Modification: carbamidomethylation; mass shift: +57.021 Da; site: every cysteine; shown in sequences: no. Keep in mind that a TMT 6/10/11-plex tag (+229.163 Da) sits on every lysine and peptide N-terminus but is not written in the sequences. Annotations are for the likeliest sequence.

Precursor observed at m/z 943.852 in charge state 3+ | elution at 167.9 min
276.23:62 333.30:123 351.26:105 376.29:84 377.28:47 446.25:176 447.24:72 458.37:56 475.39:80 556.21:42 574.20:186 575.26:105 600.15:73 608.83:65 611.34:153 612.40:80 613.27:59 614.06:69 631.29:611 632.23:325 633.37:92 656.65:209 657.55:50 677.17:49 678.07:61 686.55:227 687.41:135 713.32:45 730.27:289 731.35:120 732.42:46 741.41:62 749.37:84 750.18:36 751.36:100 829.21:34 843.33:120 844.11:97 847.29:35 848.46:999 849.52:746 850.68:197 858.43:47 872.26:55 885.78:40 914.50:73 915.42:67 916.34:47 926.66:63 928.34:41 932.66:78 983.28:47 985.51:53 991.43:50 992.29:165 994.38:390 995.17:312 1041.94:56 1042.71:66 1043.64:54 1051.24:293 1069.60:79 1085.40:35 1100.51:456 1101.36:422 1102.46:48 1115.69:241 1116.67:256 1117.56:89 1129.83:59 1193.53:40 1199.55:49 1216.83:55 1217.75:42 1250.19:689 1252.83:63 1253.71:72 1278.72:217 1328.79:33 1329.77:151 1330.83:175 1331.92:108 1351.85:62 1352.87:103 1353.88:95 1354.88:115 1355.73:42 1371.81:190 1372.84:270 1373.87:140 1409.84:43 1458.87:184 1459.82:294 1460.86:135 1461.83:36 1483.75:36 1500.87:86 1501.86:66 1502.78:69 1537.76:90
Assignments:
276.23  y2
333.30  y3
446.25  y4
447.24  y4 isotope
458.37  b2
556.21  y5-H2O
574.20  y5
631.29  y6
632.23  y6 isotope
686.55  y13++
730.27  y7
749.37  b4
750.18  b4 isotope
751.36  y14++
843.33  y8
848.46  b5
991.43  y19++
994.38  b16++
1042.71  y10
1043.64  y10 isotope
1100.51  b18++
1115.69  b8
1199.55  b9-NH3
1216.83  b9
1217.75  b9 isotope
1329.77  b10
1371.81  y13
1458.87  b11
1500.87  y14
1501.86  y14 isotope
1537.76  b12-H2O
Ranked matches: {"LDYQVPGITIEPTMQALVGQLGTR": 0.99}
Calculated monoisotopic mass: 2828.5309 Da
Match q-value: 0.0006
From protein: 6-deoxyerythronolide-B synthase EryA1 (PAPYR_2110, A0ABQ8UUU9)

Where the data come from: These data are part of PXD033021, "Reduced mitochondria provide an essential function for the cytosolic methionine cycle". Biological source: Paratrimastix pyriformis. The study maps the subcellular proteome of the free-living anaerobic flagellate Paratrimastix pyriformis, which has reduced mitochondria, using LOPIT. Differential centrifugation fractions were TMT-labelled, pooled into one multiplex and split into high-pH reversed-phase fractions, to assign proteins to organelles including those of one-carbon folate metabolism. Sample conditions: material: cells; tmt channels: differential centrifugation subcellular fractions (LOPIT). Peptides were generated by digestion with trypsin. Instrument: Orbitrap Fusion (fragmentation by CID). Low-resolution MS/MS; allow 0.5 m/z on fragment masses.